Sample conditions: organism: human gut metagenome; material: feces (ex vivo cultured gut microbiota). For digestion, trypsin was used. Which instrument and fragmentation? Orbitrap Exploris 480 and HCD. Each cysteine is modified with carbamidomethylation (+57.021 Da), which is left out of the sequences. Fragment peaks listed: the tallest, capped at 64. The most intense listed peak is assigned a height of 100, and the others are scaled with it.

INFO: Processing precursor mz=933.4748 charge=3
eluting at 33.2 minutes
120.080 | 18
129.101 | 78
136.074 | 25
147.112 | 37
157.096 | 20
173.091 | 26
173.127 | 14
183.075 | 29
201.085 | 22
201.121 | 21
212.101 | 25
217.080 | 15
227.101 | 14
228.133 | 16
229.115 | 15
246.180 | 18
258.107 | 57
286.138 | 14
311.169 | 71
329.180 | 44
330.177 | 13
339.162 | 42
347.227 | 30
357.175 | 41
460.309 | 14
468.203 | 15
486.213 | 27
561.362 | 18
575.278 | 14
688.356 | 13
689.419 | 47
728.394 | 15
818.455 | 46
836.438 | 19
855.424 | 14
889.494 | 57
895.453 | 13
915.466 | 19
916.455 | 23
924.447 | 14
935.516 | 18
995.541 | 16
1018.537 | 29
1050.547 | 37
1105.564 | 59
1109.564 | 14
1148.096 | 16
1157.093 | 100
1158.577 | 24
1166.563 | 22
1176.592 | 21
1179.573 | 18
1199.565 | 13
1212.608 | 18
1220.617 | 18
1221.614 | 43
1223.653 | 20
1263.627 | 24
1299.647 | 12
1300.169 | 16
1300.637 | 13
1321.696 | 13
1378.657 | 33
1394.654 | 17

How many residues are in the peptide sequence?
28 amino acid residues.

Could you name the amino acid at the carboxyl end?
The residue is lysine (K).

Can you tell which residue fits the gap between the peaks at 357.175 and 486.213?
The two peaks differ by 129.038; this matches glutamate (E), residue mass 129.043.

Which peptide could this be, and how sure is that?
EAGVEPVGRPEVTVDSASEAEGATLTVK
Estimated probability: 99%
Other candidates: none

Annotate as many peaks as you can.
y1-H2O+: 129.101
y1+: 147.112
int(GV): 157.096
a2+: 173.091
int(VT-CO): 173.127
b2-H2O+: 183.075
b2+: 201.085
int(VT): 201.121
int(SE): 217.080
int(EP): 227.101
int(AGV): 228.133
int(VE): 229.115
y2+: 246.180
b3+: 258.107
int(GVE): 286.138
a4+: 329.180
b4-H2O+: 339.162
y3+: 347.227
b4+: 357.175
y4+: 460.309
b5-H2O+: 468.203
b5+: 486.213
y5+: 561.362
y7+: 689.419
y8+: 818.455
y9+: 889.494
b9+: 895.453
y10+: 1018.537
y11+: 1105.564
y23-H2O++: 1148.096
y23++: 1157.093
y12-H2O+: 1158.577
y12+: 1176.592
y24-H2O++: 1212.608
b12+: 1220.617
y24++: 1221.614
y13+: 1263.627
y26++: 1299.647
y14+: 1378.657